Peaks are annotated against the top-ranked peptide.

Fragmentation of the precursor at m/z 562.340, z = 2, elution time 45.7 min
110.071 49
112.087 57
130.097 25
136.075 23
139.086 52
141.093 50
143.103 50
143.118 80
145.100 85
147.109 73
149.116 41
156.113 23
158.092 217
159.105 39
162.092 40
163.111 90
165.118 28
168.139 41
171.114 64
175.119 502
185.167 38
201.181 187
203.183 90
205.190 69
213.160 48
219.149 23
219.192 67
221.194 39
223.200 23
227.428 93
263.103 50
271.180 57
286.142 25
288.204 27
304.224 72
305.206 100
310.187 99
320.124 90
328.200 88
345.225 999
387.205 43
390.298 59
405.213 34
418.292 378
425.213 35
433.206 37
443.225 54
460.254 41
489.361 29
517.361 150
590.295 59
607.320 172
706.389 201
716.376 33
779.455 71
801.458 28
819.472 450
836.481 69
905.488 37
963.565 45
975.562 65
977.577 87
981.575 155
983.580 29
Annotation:
mz,ion
175.119,y1 +R
288.204,y2 +L
345.225,y3 +G
460.254,y4 +D
607.320,y5 +F
706.389,y6 +V
418.292,b1 +(+304.21)-L
517.361,b2 +V
779.455,b4 +FD
836.481,b5 +G
158.092,y1-NH3
271.180,y2-NH3
328.200,y3-NH3
443.225,y4-NH3
590.295,y5-NH3
390.298,a1
489.361,a2
143.118,int GL-CO
171.114,int GL
263.103,int FD
286.142,int DGL
320.124,int FDG
433.206,int FDGL
112.087,imm. R-NH3
Candidates: {"(+304.21)-LVFDGLR": "firm, 99%"}
Modifications: an iTRAQ 8-plex tag on the N-terminus
Elemental formula: C45[13C]7H86N13[15N]O13
Explained intensity: 57%
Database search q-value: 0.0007
From protein: Desmoplakin (DSP, A0A452EHR7)
Taxon: Capra hircus
Residues the ladder does not order: none

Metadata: Organism: Capra hircus. Sample conditions: strain: Anhui white goat; material: ovary; itraq mix: prepubertal and pubertal ovaries. Peptides were produced with trypsin as the protease. Acquisition was done on Q Exactive HF.